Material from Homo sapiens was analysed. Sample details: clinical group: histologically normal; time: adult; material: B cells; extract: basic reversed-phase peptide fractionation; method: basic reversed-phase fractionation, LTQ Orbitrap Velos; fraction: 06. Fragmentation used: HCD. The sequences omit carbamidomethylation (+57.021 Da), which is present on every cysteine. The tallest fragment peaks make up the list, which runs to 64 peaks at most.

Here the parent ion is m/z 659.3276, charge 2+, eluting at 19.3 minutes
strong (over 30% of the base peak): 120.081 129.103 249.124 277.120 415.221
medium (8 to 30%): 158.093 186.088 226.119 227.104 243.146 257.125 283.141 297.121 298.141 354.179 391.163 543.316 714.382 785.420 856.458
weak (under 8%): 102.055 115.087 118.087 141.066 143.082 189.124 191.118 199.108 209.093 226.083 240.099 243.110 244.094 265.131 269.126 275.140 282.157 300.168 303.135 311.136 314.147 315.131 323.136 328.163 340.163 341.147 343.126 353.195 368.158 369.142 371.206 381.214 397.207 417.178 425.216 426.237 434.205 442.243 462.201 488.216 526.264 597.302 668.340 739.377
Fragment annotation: y1 +V = 118.087 | y2 +A = 189.124 | y4 +PE = 415.221 | y5 +K = 543.316 | y7 +GN = 714.382 | y8 +A = 785.420 | y9 +A = 856.458 | b2 +FE = 277.120 | b3 +N = 391.163 | b4 +A = 462.201 | y4-H2O = 397.207 | a2 = 249.124 | a4 = 434.205 | internal-AA-CO = 115.087 | internal-AA = 143.082 | internal-NA-CO = 158.093 | internal-NA = 186.088 | internal-PE-CO = 199.108 | internal-PE-H2O = 209.093 | internal-EN-H2O = 226.083 | internal-PE = 227.104 | internal-AGN = 243.110 | internal-NK = 243.146 | internal-EN = 244.094 | internal-NAA = 257.125 | internal-ENA-H2O = 297.121 | internal-PEA = 298.141 | internal-GNK = 300.168 | internal-AAGN = 314.147 | internal-ENA = 315.131 | internal-NAAA = 328.163 | internal-AGNK = 371.206 | internal-KPEA = 426.237 | imm. E = 102.055 | imm. F = 120.081
Top hit: FENAAAGNKPEAV (very strong)
Modifications: none
Formula: C57H88N16O20
Explained intensity: 71%
Bonds covered: 9 of 12
Protein: Actin-related protein 2/3 complex subunit 2 (ARPC2, O15144)
Position in protein: 19-31
Precursor neutral mass: 1316.641 Da
Order not fixed by the main ion series: F1-E2, G7-N8, P10-E11